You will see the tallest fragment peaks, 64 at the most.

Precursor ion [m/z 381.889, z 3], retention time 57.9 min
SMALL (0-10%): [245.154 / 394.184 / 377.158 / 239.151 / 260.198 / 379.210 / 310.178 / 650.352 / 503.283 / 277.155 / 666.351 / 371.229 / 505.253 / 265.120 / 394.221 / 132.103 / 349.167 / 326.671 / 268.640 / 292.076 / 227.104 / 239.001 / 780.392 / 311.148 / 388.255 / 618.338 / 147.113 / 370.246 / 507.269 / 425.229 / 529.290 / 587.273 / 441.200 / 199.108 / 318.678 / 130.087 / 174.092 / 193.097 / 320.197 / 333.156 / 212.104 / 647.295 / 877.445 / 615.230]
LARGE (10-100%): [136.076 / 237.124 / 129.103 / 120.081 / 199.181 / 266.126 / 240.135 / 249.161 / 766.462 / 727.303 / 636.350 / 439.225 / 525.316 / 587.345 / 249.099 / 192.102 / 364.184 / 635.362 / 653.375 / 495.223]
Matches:
  TYLIQHQKI 0.99
Modifications: none
Formula: C53H86N14O14
Share of listed intensity explained: 39%
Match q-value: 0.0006
Protein: Zinc finger protein 189 (ZNF189, O75820)
Location: 329-337
Species: Homo sapiens
Precursor neutral mass: 1142.645 Da
Ion assignments:
132.103 y1
260.198 y2
388.255 y3
525.316 y4
653.375 y5
766.462 y6
265.120 b2
370.246 y3-H2O
371.229 y3-NH3
636.350 y5-NH3
318.678 y5-NH3++
237.124 a2
379.210 internal-IQH
394.184 internal-QHQ
394.221 internal-HQK
507.269 internal-IQHQ
136.076 imm. Y

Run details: Species of origin: Homo sapiens. Sample conditions: material: lung tumor tissue; clinical group: non-small cell lung carcinoma; extract: MHC class I immunoprecipitation (W6/32), eluted peptides. These peptides were analyzed without prior protease digestion. Data were collected on orbitrap.